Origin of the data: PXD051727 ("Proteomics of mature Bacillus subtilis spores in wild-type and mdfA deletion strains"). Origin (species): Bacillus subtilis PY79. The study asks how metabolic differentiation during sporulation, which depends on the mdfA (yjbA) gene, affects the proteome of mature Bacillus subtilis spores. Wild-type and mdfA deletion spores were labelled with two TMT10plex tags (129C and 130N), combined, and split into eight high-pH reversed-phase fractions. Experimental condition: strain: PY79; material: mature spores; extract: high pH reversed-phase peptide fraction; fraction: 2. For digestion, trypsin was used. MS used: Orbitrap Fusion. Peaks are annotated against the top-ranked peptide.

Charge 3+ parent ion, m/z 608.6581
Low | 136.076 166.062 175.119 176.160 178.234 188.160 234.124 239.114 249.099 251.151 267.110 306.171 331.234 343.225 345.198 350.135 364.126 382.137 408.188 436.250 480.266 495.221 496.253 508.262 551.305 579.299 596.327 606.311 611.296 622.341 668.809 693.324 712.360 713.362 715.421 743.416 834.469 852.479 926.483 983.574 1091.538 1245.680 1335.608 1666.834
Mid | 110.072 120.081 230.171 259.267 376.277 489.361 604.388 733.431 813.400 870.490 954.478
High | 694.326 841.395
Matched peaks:
694.326  b4
841.395  b5
110.072  Imm-H
733.431  y4
870.490  y5
954.478  b6
489.361  y2
604.388  y3
376.277  y1
120.081  Imm-F
230.171  whole tag
813.400  a5
926.483  a6
579.299  b3
345.198  b1
508.262  b2
1335.608  b9
267.110  internal HE
715.421  y4-H2O
382.137  internal HED
1091.538  b7
239.114  internal HE-CO
249.099  internal HE-H2O
551.305  a3
480.266  a2
364.126  internal HED-H2O
983.574  y6
251.151  internal LH
495.221  internal LHED
852.479  y5-H2O
1245.680  y8
136.076  Imm-Y
350.135  internal YAD
ID: [TMT6plex]-DYADFLHEDLK[TMT6plex]
P(correct): 99%
Modifications: a TMT 6/10/11-plex tag on the N-terminus and a TMT 6/10/11-plex tag on K11
Chemical formula: C78[13C]8H128N16[15N]2O25
Theoretical neutral mass: 1822.9507 Da
Precursor mass error: +1.0 ppm
Bond coverage: 10 of 10
From protein: Small ribosomal subunit protein uS3 (rpsC, P21465)
Taxon: Bacillus subtilis
Neutral mass: 1822.952 Da
Residues the ladder does not order: none